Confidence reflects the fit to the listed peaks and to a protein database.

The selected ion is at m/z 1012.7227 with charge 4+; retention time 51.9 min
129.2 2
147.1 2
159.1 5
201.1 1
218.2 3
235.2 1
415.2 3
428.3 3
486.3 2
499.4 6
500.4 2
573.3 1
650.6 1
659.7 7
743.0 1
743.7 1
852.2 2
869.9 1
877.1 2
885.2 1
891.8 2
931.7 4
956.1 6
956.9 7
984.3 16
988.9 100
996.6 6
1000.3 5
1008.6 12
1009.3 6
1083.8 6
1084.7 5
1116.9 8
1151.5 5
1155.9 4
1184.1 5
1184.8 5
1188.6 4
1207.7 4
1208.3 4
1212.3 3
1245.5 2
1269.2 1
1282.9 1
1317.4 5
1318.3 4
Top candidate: DLWASKSDNEETLGRPAQPPNAGES(ph)PHSPGVEDAPIAK
Conf.: 45%
Could also be: DLWASKSDNEETLGRPAQPPNAGESPHS(ph)PGVEDAPIAK [25%]; DLWASKS(ph)DNEETLGRPAQPPNAGESPHSPGVEDAPIAK [5%]; other [25%]
Same sequence; the site is what is uncertain.
Assigned peaks, taking the likeliest candidate: 147.1 y1, 218.2 y2, 428.3 y4, 499.4 y5, 996.6 y10, 415.2 b3, 486.3 b4, 573.3 b5, 852.2 b15^2, 1317.4 b25-98^2, 1008.6 p-18^4, 159.1 imm(W), 500.4 y5 13C

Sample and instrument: Origin (species): Mus musculus. Nuclear extracts, anti-FLAG M2 magnetic bead IP, on-bead trypsin/LysC digestion, C18 StageTip desalting; nano-LC on 50 cm C18 column, 100 min gradient, Orbitrap Fusion with HCD fragmentation and ion trap MS2; label-free quantification. Conditions of this sample: strain: TX1072 female embryonic stem cell line or derived clone; material: embryonic stem cell nuclear extract; extract: anti-FLAG immunoprecipitation, on-bead digest. Proteins were proteolysed with trypsin. Peptides were fragmented with HCD and the spectra were recorded on Orbitrap Fusion. Expect fragment mass errors of up to 0.5 m/z.